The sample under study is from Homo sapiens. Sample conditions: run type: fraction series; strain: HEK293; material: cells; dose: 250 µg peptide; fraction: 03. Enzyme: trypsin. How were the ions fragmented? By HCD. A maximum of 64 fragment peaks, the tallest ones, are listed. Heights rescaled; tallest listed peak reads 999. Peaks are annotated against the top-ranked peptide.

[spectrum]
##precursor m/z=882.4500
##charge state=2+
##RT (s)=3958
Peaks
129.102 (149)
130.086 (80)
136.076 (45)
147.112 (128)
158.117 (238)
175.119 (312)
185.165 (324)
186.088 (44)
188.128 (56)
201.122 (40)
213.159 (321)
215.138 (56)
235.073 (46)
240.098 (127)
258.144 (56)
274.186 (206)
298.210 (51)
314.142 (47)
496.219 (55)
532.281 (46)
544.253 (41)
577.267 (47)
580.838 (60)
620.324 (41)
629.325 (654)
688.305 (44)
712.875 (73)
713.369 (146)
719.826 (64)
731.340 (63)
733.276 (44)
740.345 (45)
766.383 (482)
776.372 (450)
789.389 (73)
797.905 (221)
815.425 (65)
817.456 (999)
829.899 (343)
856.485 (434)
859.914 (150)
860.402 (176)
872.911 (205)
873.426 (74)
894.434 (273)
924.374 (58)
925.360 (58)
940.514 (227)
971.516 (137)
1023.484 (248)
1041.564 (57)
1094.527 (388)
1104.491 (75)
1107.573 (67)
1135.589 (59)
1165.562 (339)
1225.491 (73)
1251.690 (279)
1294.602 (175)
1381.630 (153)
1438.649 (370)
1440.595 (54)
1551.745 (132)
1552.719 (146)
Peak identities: y_1 +R at 175.119 | y_2 +V at 274.186 | y_4 +EE at 532.281 | y_5 +P at 629.325 | y_6 +H at 766.383 | y_7 +Q at 894.434 | y_8 +Q[+0.9840] at 1023.484 | y_9 +A at 1094.527 | y_10 +A at 1165.562 | y_11 +E at 1294.602 | y_12 +S at 1381.630 | y_13 +G at 1438.649 | y_13^2+ at 719.826 | y_14 +L at 1551.745 | y_14^2+ at 776.372 | b_2 +VI at 213.159 | b_11 at 1135.589 | a_2 at 185.165 | a_11 at 1107.573 | internal-LGS at 258.144
Proposed peptide: VILGSEAAQ[+0.9840]QHPEEVR
Estimated probability: 95%
Modifications: deamidation on Q9
Monoisotopic mass: 1762.8850 Da
Precursor error: +0.3 ppm
Explained intensity: 47%
Bonds covered: 13 of 15
Protein: Dipeptidyl peptidase 3 (DPP3, Q9NY33)
Species: Homo sapiens
Measured neutral mass: 1762.885 Da
Residues the ladder does not order: V1-I2